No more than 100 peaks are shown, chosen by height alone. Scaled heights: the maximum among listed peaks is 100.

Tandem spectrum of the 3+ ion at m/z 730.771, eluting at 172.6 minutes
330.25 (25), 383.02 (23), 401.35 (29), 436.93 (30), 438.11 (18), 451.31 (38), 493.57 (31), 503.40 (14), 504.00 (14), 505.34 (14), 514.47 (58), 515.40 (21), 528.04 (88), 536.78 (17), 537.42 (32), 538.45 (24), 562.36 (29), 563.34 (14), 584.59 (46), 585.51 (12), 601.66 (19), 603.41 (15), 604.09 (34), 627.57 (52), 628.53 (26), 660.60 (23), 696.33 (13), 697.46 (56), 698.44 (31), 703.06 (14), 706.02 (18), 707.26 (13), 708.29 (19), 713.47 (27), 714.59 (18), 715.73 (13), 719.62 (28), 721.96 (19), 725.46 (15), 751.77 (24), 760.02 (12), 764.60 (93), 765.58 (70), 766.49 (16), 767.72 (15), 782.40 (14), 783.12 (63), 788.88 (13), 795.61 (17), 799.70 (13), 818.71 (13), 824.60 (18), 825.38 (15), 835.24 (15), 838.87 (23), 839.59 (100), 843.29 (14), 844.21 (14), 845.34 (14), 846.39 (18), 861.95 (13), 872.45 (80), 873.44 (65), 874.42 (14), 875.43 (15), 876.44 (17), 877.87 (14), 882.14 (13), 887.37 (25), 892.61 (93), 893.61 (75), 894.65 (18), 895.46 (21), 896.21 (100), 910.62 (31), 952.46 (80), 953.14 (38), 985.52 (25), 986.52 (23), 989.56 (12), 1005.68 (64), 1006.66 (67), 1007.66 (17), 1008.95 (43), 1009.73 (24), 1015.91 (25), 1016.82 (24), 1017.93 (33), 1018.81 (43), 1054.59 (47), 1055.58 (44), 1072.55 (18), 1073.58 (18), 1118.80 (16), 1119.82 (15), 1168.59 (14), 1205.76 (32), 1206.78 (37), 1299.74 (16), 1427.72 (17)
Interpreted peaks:
- 892.61: y7+
- 764.60: y6+
- 872.45: b5+
- 952.46: b14++
- 1005.68: y8+
- 514.47: y4+
- 627.57: y5+
- 1054.59: b7-H2O+
- 584.59: b8-H2O++
- 1008.95: b15++
- 1205.76: y10+
- 401.35: y3+
- 562.36: b3+
- 628.53: y5+ M+1
- 985.52: b6+
- 383.02: y6++
- 515.40: y4+ M+1
- 1072.55: b7+
- 1118.80: y9+
- 725.46: b4+
- 603.41: y10++
- 1119.82: y9+ M+1
- 782.40: b11++
- 503.40: y8++
- 563.34: b3+ M+1
- 505.34: b2+
What it could be:
- [+304.2071]-AEGYFISILQHLLLIR | 99%
Modified residues: a TMTpro tag on the N-terminus; Molecular formula: C98[13C]7H169N23[15N]2O25; Monoisotopic mass: 2189.2897 Da; Bonds covered: 14 of 15; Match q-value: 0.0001; Protein's organism: Homo sapiens

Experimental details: Sample species: Homo sapiens. The protease here was trypsin. Measured on Orbitrap Fusion Lumos (CID). The fragment scans are low resolution (about ±0.5 m/z).